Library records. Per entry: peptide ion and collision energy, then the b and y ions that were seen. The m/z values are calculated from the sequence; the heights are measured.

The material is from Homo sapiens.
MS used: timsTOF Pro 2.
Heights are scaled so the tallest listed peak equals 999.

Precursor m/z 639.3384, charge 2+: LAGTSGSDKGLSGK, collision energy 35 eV
-----
589.367 : 999 y_6
791.426 : 972 y_8
1036.527 : 675 y_11
1074.543 : 580 b_12
574.283 : 351 b_7
291.166 : 310 y_3
848.447 : 297 y_9
1093.548 : 162 y_12
935.479 : 149 y_10
430.230 : 135 b_5
-----

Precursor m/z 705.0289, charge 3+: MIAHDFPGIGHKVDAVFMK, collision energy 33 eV
-----
316.169 : 999 b_3
622.845 : 978 y_11 2+
595.327 : 946 y_5
899.459 : 903 y_16 2+
699.882 : 882 y_13 2+
425.222 : 723 y_3
1039.503 : 701 b_10
934.977 : 627 y_17 2+
652.832 : 595 b_12 2+
937.518 : 574 y_8
809.423 : 563 y_7
1131.598 : 521 y_10
566.303 : 446 y_10 2+
982.482 : 404 b_9
773.416 : 383 y_14 2+
1398.756 : 330 y_13
844.932 : 298 b_16 2+
453.228 : 276 b_4
983.987 : 276 b_18 2+
568.255 : 255 b_5
869.397 : 244 b_8
710.354 : 128 y_6
245.132 : 117 b_2
537.792 : 117 y_9 2+
715.323 : 117 b_6
524.290 : 106 y_4
830.929 : 106 y_15 2+
918.467 : 106 b_17 2+
-----

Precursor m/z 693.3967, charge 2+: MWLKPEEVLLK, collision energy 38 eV
-----
318.127 : 999 b_2
431.211 : 854 b_3
827.487 : 854 y_7
1068.666 : 758 y_9
955.582 : 725 y_8
1126.597 : 370 b_9
1254.746 : 177 y_10
-----

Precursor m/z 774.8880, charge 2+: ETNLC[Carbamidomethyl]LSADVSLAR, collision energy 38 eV
-----
446.272 : 999 y_4
345.140 : 510 b_3
1091.551 : 476 y_10
660.367 : 387 y_6
1204.635 : 387 y_11
818.437 : 367 y_8
618.255 : 333 b_5
545.341 : 320 y_5
889.408 : 306 b_8
246.156 : 211 y_2
1318.678 : 177 y_12
359.240 : 156 y_3
458.225 : 156 b_4
931.521 : 156 y_9
731.405 : 88 y_7
-----

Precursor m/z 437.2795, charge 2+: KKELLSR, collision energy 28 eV
-----
617.362 : 999 y_5
488.319 : 554 y_4
745.457 : 458 y_6
375.235 : 222 y_3
262.151 : 175 y_2
386.240 : 153 b_3
-----